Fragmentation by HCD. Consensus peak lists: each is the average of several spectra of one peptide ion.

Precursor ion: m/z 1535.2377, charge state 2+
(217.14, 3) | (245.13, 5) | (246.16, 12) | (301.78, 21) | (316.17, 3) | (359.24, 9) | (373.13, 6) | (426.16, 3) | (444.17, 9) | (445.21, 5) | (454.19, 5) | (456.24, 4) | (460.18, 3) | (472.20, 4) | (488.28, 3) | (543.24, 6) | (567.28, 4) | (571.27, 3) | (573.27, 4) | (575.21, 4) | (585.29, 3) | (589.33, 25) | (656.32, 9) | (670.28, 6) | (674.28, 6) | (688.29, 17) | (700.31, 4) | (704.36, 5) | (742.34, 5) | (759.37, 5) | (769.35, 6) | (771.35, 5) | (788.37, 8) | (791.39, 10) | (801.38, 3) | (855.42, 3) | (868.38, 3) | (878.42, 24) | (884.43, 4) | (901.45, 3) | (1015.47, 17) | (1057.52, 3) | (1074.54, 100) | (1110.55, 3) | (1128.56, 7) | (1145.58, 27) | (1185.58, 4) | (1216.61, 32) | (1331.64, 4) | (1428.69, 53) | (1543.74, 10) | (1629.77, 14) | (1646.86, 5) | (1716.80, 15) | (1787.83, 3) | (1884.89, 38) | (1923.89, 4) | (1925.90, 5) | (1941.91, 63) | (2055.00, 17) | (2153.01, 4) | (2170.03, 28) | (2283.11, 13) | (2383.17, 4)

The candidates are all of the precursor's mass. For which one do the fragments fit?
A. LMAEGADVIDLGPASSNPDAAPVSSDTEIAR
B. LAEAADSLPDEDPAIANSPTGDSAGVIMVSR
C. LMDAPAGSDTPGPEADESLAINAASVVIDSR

A, namely LMAEGADVIDLGPASSNPDAAPVSSDTEIAR. Ion types: b and y; matched: 28 for A, 2 for B and 5 for C.

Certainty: 0.99
Marked peaks: 217.14 a2, 245.13 b2, 246.16 y2, 316.17 b3, 359.24 y3, 373.13 EGAD internal, 445.21 b4, 488.28 y4, 573.27 b6, 589.33 y5, 670.28 b7-H2O, 688.29 b7, 704.36 y6, 769.35 b8-H2O, 791.39 y7, 878.42 y8, 1015.47 b10, 1057.52 y10-NH3, 1074.54 y10, 1110.55 b11-H2O, 1128.56 b11, 1145.58 y11, 1185.58 b12, 1216.61 y12, 1331.64 y13, 1428.69 y14, 1629.77 y16, 1716.80 y17, 1787.83 y18, 1884.89 y19, 1923.89 y20-H2O, 1941.91 y20, 2055.00 y21, 2153.01 y22-NH3, 2170.03 y22, 2283.11 y23